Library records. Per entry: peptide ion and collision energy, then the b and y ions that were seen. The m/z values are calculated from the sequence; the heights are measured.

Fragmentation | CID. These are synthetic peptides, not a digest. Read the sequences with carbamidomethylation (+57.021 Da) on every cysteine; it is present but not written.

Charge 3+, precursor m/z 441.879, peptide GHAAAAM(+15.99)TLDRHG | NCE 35
185.103|5% = y(3)++
195.088|21% = b(2)+
266.125|6% = b(3)+
299.159|5% = y(5)++
313.639|4% = b(7)++
337.162|1% = b(4)+
349.683|5% = y(6)++
364.163|4% = b(8)++
369.199|5% = y(3)+
408.199|11% = b(5)+
420.705|80% = b(9)++
423.200|1% = y(7)++
458.719|4% = y(8)++
479.236|9% = b(6)+
484.226|16% = y(4)+
494.237|9% = y(9)++
529.756|24% = y(10)++
556.269|19% = b(11)++
565.275|100% = y(11)++
597.310|24% = y(5)+
626.271|2% = b(7)+
698.358|8% = y(6)+
727.319|2% = b(8)+
955.430|1% = b(10)+

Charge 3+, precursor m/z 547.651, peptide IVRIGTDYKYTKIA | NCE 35
185.134|5% = b(3)++
203.139|4% = y(2)+
213.160|4% = b(2)+
241.676|2% = b(4)++
298.176|2% = y(5)++
331.234|4% = y(3)+
362.224|5% = y(6)++
369.261|3% = b(3)+
378.224|1% = b(7)++
432.282|7% = y(4)+
443.755|100% = y(7)++
459.756|7% = b(8)++
482.345|5% = b(4)+
501.269|4% = y(8)++
523.803|19% = b(9)++
539.366|17% = b(5)+
595.345|24% = y(5)+
605.335|6% = b(10)++
636.845|2% = y(11)++
640.414|3% = b(6)+
655.859|8% = b(11)++
714.896|8% = y(12)++
719.906|59% = b(12)++
723.440|4% = y(6)+
755.441|92% = b(7)+
764.430|3% = y(13)++
776.448|10% = b(13)++
918.504|10% = b(8)+
1046.599|2% = b(9)+

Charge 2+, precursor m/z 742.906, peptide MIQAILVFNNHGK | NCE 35
245.132|3% = b(2)+
341.193|11% = y(3)+
373.190|14% = b(3)+
444.228|35% = b(4)+
455.236|8% = y(4)+
464.754|3% = y(8)++
521.296|1% = y(9)++
556.814|5% = y(10)++
557.312|32% = b(5)+
569.279|34% = y(5)+
620.844|29% = y(11)++
641.342|9% = b(11)++
669.853|8% = b(12)++
670.396|29% = b(6)+
677.385|19% = y(12)++
716.347|66% = y(6)+
769.464|12% = b(7)+
815.416|71% = y(7)+
916.532|14% = b(8)+
928.500|100% = y(8)+
1030.575|2% = b(9)+
1041.584|27% = y(9)+
1112.621|28% = y(10)+
1144.618|4% = b(10)+
1240.680|8% = y(11)+
1281.677|8% = b(11)+
1338.699|5% = b(12)+

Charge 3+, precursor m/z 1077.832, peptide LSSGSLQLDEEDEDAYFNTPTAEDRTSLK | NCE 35
424.727|2% = y(7)++
448.277|1% = y(4)+
510.770|2% = y(9)++
545.293|3% = b(6)+
559.296|13% = y(10)++
604.378|8% = y(5)+
609.820|12% = y(11)++
666.841|9% = y(12)++
673.352|5% = b(7)+
719.405|4% = y(6)+
740.376|23% = y(13)++
786.436|5% = b(8)+
821.907|9% = y(14)++
848.447|6% = y(7)+
857.426|26% = y(15)++
901.463|10% = b(9)+
914.939|11% = y(16)++
919.484|4% = y(8)+
979.461|15% = y(17)++
1020.532|3% = y(9)+
1030.505|4% = b(10)+
1036.974|18% = y(18)++
1101.495|20% = y(19)++
1117.585|18% = y(10)+
1159.548|3% = b(11)+
1166.017|29% = y(20)++
1218.632|6% = y(11)+
1223.530|89% = y(21)++
1274.575|4% = b(12)+
1280.072|100% = y(22)++
1332.675|4% = y(12)+
1344.101|41% = y(23)++
1392.610|2% = b(25)++
1400.643|31% = y(24)++
1403.617|2% = b(13)+
1444.159|11% = y(25)++
1472.670|13% = y(26)++
1479.744|3% = y(13)+
1516.186|18% = y(27)++
1518.644|6% = b(14)+
1559.702|2% = y(28)++
1589.681|2% = b(15)+
1642.807|1% = y(14)+
1713.844|3% = y(15)+
1752.745|3% = b(16)+
1899.813|2% = b(17)+
1957.914|1% = y(17)+

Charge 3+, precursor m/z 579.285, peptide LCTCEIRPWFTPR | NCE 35
274.122|7% = b(2)+
375.170|1% = b(3)+
402.214|1% = y(6)++
467.218|2% = b(7)++
480.264|6% = y(7)++
515.744|5% = b(8)++
536.806|8% = y(8)++
601.327|7% = y(9)++
664.243|1% = b(5)+
681.343|10% = y(10)++
682.318|9% = b(10)++
731.867|100% = y(11)++
732.842|17% = b(11)++
803.420|6% = y(6)+
811.882|17% = y(12)++

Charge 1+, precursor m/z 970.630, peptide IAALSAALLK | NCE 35
369.250|11% = b(4)+
373.281|7% = y(3)+
444.318|16% = y(4)+
456.282|13% = b(5)+
515.355|12% = y(5)+
527.319|23% = b(6)+
598.356|100% = b(7)+
602.387|19% = y(6)+
711.440|89% = b(8)+
715.471|12% = y(7)+
786.508|19% = y(8)+
824.524|31% = b(9)+
857.545|4% = y(9)+

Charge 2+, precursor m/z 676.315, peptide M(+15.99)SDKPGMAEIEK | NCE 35
235.075|8% = b(2)+
276.155|6% = y(2)+
350.102|13% = b(3)+
389.239|8% = y(3)+
478.197|5% = b(4)+
482.199|3% = b(9)++
501.768|13% = y(9)++
518.282|3% = y(4)+
538.741|3% = b(10)++
559.282|5% = y(10)++
589.319|8% = y(5)+
603.263|5% = b(11)++
632.271|5% = b(6)+
720.360|2% = y(6)+
763.311|3% = b(7)+
777.381|5% = y(7)+
834.348|2% = b(8)+
874.434|100% = y(8)+
963.391|13% = b(9)+
1002.529|13% = y(9)+
1076.475|11% = b(10)+
1117.556|3% = y(10)+
1204.588|2% = y(11)+
1205.518|13% = b(11)+

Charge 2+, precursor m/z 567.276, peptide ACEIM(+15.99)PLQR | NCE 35
175.119|3% = y(1)+
232.075|22% = b(2)+
303.178|7% = y(2)+
361.118|26% = b(3)+
416.262|1% = y(3)+
451.742|2% = y(7)++
474.202|22% = b(4)+
513.314|100% = y(4)+
531.757|16% = y(8)++
621.237|54% = b(5)+
660.350|63% = y(5)+
773.434|42% = y(6)+
831.374|8% = b(7)+
902.476|67% = y(7)+
959.432|11% = b(8)+

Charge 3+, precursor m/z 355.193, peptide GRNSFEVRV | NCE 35
187.132|1% = y(3)++
208.106|2% = b(4)++
251.653|6% = y(4)++
274.187|4% = y(2)+
281.640|81% = b(5)++
325.187|4% = y(5)++
328.173|3% = b(3)+
346.162|38% = b(6)++
373.256|48% = y(3)+
395.696|4% = b(7)++
415.205|5% = b(4)+
473.746|4% = b(8)++
502.298|100% = y(4)+
503.775|25% = y(8)++
562.273|8% = b(5)+
649.367|1% = y(5)+

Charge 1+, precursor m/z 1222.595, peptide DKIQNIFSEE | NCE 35
357.213|3% = b(3)+
485.272|12% = b(4)+
511.203|4% = y(4)+
599.315|15% = b(5)+
624.288|4% = y(5)+
712.399|55% = b(6)+
738.330|5% = y(6)+
859.467|55% = b(7)+
866.389|13% = y(7)+
946.499|31% = b(8)+
979.473|7% = y(8)+
1075.542|100% = b(9)+
1107.568|46% = y(9)+

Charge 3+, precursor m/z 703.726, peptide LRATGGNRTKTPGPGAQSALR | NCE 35
270.192|8% = b(2)+
288.203|1% = y(2)+
341.230|1% = b(3)+
359.240|3% = y(3)+
400.225|17% = y(8)++
413.736|15% = b(8)++
428.735|5% = y(9)++
442.277|4% = b(4)+
446.272|5% = y(4)+
464.260|3% = b(9)++
477.262|13% = y(10)++
527.786|4% = y(11)++
528.307|11% = b(10)++
556.320|15% = b(6)+
574.331|8% = y(5)+
578.831|5% = b(11)++
591.833|3% = y(12)++
627.357|1% = b(12)++
642.357|28% = y(13)++
645.368|15% = y(6)+
655.868|7% = b(13)++
670.363|12% = b(7)+
720.408|3% = y(14)++
732.905|3% = b(15)++
768.424|8% = b(16)++
777.429|5% = y(15)++
799.442|23% = y(8)+
805.940|4% = y(16)++
826.464|3% = b(8)+
832.453|8% = b(17)++
834.450|15% = y(17)++
856.464|16% = y(9)+
875.969|7% = b(18)++
884.974|25% = y(18)++
911.488|39% = b(19)++
920.493|100% = y(19)++
927.512|4% = b(9)+
953.516|95% = y(10)+
968.030|47% = b(20)++
1054.564|13% = y(11)+
1055.607|5% = b(10)+
1182.659|5% = y(12)+
1283.707|8% = y(13)+